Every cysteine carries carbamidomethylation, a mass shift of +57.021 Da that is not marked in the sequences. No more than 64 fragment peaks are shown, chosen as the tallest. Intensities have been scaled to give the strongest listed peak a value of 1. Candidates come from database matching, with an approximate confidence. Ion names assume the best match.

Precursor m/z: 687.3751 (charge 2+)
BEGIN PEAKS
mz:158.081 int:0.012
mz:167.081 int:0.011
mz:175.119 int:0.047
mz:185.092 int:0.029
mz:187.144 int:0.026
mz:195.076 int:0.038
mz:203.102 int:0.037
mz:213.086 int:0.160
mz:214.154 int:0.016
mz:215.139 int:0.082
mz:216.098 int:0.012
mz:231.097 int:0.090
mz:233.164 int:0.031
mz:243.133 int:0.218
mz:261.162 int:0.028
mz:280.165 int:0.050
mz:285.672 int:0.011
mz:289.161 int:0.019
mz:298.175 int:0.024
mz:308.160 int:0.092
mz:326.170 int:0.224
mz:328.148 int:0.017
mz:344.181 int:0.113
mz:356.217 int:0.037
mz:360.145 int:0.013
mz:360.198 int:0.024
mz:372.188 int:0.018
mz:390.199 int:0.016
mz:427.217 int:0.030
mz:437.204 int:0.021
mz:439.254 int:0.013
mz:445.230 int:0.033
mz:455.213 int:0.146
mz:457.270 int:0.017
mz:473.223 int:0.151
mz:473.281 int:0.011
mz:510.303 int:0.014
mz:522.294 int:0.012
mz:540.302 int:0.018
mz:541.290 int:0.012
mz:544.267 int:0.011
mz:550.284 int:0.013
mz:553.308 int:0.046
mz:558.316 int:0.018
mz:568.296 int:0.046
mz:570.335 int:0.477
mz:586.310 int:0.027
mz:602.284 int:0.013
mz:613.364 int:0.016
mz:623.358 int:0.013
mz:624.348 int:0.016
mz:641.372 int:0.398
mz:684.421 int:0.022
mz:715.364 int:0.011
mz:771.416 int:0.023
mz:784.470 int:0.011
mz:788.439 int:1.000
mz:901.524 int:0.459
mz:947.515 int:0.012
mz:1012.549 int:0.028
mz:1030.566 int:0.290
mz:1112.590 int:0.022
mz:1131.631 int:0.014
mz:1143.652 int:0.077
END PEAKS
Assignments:
  175.119 y(1) +R
  289.161 y(2) +N
  360.198 y(3) +A
  473.281 y(4) +L
  570.335 y(5) +P
  641.372 y(6) +A
  788.439 y(7) +F
  901.524 y(8) +I
  1030.566 y(9) +E
  1143.652 y(10) +L
  231.097 b(2) +ET
  344.181 b(3) +L
  473.223 b(4) +E
  586.310 b(5) +I
  553.308 y(5)-NH3
  624.348 y(6)-NH3
  771.416 y(7)-NH3
  1012.549 y(9)-H2O
  213.086 b(2)-H2O
  326.170 b(3)-H2O
  455.213 b(4)-H2O
  568.296 b(5)-H2O
  715.364 b(6)-H2O
  203.102 a(2)
  445.230 a(4)
  558.316 a(5)
  187.144 internal TL-CO
  215.139 internal TL
  243.133 internal LE
  356.217 internal LEI
  372.188 internal EIF-H2O
  390.199 internal EIF
Proposed peptide: ETLEIFAPLANR (confidence 99%)
Mods: none
Elemental formula: C62H100N16O19
Precursor neutral mass: 1372.736 Da
Residues whose order the peaks leave open: E1-T2

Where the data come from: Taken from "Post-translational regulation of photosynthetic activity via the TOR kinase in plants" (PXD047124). The analysed material came from Nicotiana benthamiana. Sample conditions: material: leaf; treatment: biotin labelling; extract: streptavidin enrichment of biotinylated proteins. Proteolytic enzyme: trypsin. MS/MS on Q Exactive, fragmentation by HCD.